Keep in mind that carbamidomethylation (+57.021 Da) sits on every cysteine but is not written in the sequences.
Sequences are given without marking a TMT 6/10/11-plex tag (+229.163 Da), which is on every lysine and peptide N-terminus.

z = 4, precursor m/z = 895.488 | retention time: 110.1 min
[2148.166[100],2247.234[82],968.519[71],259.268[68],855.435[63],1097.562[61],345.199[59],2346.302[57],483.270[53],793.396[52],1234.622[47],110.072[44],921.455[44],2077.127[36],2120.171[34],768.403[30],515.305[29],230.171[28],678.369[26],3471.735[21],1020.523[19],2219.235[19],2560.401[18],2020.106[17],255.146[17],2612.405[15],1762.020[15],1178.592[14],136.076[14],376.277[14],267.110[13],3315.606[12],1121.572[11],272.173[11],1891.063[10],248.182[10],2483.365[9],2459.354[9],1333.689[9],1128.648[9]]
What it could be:
1. NGLYDQVTGILKEEGAVVHELSGVEPNPR: 0.90
Elemental formula: C152[13C]8H258N40[15N]2O50 | Monoisotopic mass: 3577.9146 Da | Bonds covered: 10 of 28 | Species: Bacillus subtilis | Measured neutral mass: 3577.923 Da | Order taken from the database: N1-V7, G9-V17, G23-E25, P26-N27, P28-R29
Explained peaks: 968.519 = y9, 855.435 = y8, 1097.562 = y10, 483.270 = y4, 1234.622 = y11, 110.072 = imm. H, 768.403 = y7, 230.171 = intact tag, 2560.401 = y22, 255.146 = y2-NH3, 136.076 = imm. Y, 272.173 = y2, 2459.354 = y21, 1333.689 = y12

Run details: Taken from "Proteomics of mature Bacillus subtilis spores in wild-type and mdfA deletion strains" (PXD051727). Sample species: Bacillus subtilis PY79. Recorded for this sample: strain: PY79; material: mature spores; extract: high pH reversed-phase peptide fraction; fraction: 3. Proteins were subjected to digestion with trypsin. Instrument: Orbitrap Fusion.